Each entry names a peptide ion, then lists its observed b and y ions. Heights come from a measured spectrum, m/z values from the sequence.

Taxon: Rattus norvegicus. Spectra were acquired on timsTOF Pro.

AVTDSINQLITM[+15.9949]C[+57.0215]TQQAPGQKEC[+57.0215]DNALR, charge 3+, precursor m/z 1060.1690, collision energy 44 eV
644.3091:100.0 y11++
503.2427:97.9 y8++
807.8863:90.7 y14++
679.8277:88.7 y12++
942.4891:84.5 b9
1175.5510:84.5 y20++
1504.6971:77.3 y26++
1011.9431:75.2 y17++
701.3464:60.8 b7
1119.0090:60.8 y19++
1062.4670:59.8 y18++
829.4050:56.7 b8
387.1874:54.6 b4
1239.5803:54.6 y21++
1296.6018:44.3 y22++
1303.6562:41.2 b12
1055.5731:29.9 b10
1156.6208:21.7 b11

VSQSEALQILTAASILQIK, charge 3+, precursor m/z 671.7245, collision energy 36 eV
843.4207:100.0 b8
715.3621:74.0 b7
501.3395:51.3 y4
388.2554:43.5 y3
531.2409:43.5 b5
956.5048:42.8 b9
772.4927:41.6 y7
843.5298:40.9 y8
944.5775:38.3 y9
402.1983:37.0 b4
529.3344:33.8 y10++
701.4556:31.8 y6
1411.8883:28.6 y13
602.2780:15.6 b6
614.4236:13.6 y5
1057.6616:9.7 y10

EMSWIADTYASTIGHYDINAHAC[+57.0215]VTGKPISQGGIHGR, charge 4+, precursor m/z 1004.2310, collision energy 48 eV
348.1224:100.0 b3
534.2017:65.6 b4
1021.5538:65.3 y10
647.2858:55.1 b5
596.3263:46.3 y6
261.0904:44.9 b2
703.8968:35.4 y14++
1094.5557:33.3 y21++
1459.2279:32.0 y28++
511.2805:30.3 y10++
1224.5499:29.9 b22++
1273.1274:28.6 y24++
1037.0421:28.2 y20++
724.3849:27.9 y7
811.4169:27.9 y8
1176.0873:27.9 y22++
718.3229:26.9 b6
819.4307:25.5 y16++
783.9121:24.1 y15++
833.3498:24.1 b7
369.1993:23.5 y3
232.1404:20.8 y2
934.3975:20.8 b8
1244.6167:20.4 y23++
980.5001:19.4 y19++
1423.7094:19.4 y27++
1206.6702:19.0 y12
654.3625:18.7 y13++
539.3049:17.0 y5
887.9601:16.3 y17++
923.4787:16.0 y18++
1307.7179:16.0 y13
1380.1934:14.6 y26++
924.5010:14.3 y9
1329.6696:9.9 y25++
1149.6487:9.5 y11
1684.3154:7.8 y32++

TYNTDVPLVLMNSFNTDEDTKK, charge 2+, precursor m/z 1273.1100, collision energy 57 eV
694.3043:100.0 b6
620.3250:66.7 y5
491.2824:63.5 y4
595.2358:51.0 b5
836.3996:45.8 y7
1003.5095:43.8 b9
950.4425:32.3 y8
735.3519:30.2 y6

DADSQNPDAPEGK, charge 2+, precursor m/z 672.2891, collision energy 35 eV
713.3464:100.0 y7
430.2296:69.8 y4
517.1889:32.6 b5
827.3893:30.8 y8
501.2668:28.1 y5
302.0983:23.7 b3
616.2937:22.6 y6
333.1768:20.4 y3
204.1343:18.6 y2
389.1303:15.3 b4
1042.4800:14.4 y10
631.2318:14.0 b6
914.3486:13.7 b9
1140.4440:11.7 b11
728.2845:11.1 b7
955.4479:9.8 y9
843.3115:8.9 b8
1157.5070:8.9 y11
1197.4655:2.2 b12

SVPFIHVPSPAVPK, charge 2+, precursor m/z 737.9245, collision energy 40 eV
695.4086:100.0 y7
1191.6885:74.0 y11
511.3239:71.0 y5
780.4403:62.0 b7
544.3130:61.0 b5
598.3559:60.0 y6
244.1656:58.0 y2
931.5359:50.0 y9
1231.6833:45.0 b12
794.4771:39.0 y8
681.3719:37.0 b6
964.5251:35.0 b9
343.2340:32.0 y3
1132.6150:30.0 b11
1288.7412:12.0 y12
1044.6200:9.0 y10